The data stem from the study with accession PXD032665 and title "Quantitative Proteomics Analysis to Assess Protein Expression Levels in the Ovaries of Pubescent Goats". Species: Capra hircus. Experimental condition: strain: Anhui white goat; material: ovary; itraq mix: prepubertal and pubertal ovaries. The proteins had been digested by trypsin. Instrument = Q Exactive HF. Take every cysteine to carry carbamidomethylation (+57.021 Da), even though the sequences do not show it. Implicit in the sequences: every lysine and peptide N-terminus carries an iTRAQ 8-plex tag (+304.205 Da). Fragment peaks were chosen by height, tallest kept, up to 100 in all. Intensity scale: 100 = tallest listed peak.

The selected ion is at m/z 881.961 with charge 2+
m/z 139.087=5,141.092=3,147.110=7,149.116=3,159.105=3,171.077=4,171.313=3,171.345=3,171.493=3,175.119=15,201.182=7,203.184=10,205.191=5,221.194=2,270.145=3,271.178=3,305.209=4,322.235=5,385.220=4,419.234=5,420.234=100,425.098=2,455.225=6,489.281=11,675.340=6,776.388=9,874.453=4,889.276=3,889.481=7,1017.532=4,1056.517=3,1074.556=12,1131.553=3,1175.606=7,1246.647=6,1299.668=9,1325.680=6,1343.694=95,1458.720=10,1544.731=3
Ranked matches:
* DPATGQLTGESNLR, 0.99
Modified residues: only the fixed ones | Matched intensity: 77% | Backbone bonds with an ion: 10 of 13 | Protein match: Apolipoprotein B (APOB, A0A452EWI1) | Residues: 1551-1564 | Organism: Capra hircus
Annotated peaks: 175.12 y1; 489.28 y4; 675.34 y6; 776.39 y7; 889.48 y8; 1017.53 y9; 1074.56 y10; 1175.61 y11; 1246.65 y12; 1343.69 y13; 420.23 b1; 874.45 b6; 271.18 y2-NH3; 385.22 y3-NH3; 1325.68 y13-H2O; 1458.72 b12-NH3; 270.15 int. PAT; 455.23 int. PATGQ